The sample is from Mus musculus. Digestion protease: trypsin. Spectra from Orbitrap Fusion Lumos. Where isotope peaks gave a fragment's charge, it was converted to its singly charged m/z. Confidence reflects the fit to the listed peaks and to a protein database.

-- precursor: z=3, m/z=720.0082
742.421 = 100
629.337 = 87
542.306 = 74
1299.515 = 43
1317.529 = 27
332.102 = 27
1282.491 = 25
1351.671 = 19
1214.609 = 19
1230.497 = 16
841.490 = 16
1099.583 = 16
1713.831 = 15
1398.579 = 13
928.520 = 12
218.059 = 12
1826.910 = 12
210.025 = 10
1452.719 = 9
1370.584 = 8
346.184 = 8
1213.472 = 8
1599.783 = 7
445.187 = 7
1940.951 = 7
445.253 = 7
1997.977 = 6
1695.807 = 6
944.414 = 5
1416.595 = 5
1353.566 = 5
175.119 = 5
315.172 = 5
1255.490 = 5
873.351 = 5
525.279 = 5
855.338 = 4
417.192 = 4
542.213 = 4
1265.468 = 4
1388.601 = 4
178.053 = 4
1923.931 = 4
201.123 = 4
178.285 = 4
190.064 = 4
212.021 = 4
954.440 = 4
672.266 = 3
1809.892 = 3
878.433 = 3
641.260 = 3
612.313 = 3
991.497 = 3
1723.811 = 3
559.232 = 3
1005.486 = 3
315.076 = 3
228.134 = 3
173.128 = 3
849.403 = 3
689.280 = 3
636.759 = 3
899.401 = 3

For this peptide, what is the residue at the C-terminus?
Arginine (R)

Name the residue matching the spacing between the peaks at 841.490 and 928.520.
Here the gap is 87.030, a match for serine (S) with its residue mass of 87.032.

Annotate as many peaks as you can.
- 175.119: y1 +R
- 346.184: y3 +GN
- 445.253: y4 +V
- 542.306: y5 +P
- 629.337: y6 +S
- 315.172: y6 2+
- 742.421: y7 +I
- 841.490: y8 +V
- 928.520: y9 +S
- 1099.583: y11 +GN
- 1214.609: y12 +D
- 1351.671: y13 +H
- 1452.719: y14 +T
- 1599.783: y15 +F
- 1713.831: y16 +N
- 1826.910: y17 +L
- 1940.951: y18 +N
- 1997.977: y19 +G
- 218.059: b2 +C(cam)G
- 332.102: b3 +N
- 445.187: b4 +L
- 559.232: b5 +N
- 1230.497: b11
- 1317.529: b12 +S
- 1416.595: b13 +V
- 525.279: y5-NH3
- 612.313: y6-NH3
- 1695.807: y16-H2O
- 1809.892: y17-NH3
- 1923.931: y18-NH3
- 315.076: b3-NH3
- 1213.472: b11-NH3
- 1299.515: b12-H2O
- 1398.579: b13-H2O
- 190.064: a2
- 417.192: a4
- 1388.601: a13
- 173.128: internal IS-CO
- 201.123: internal IS
- 228.134: internal NL

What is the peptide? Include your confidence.
C(cam)GNLNFTHDGNSVISPVGNR 99%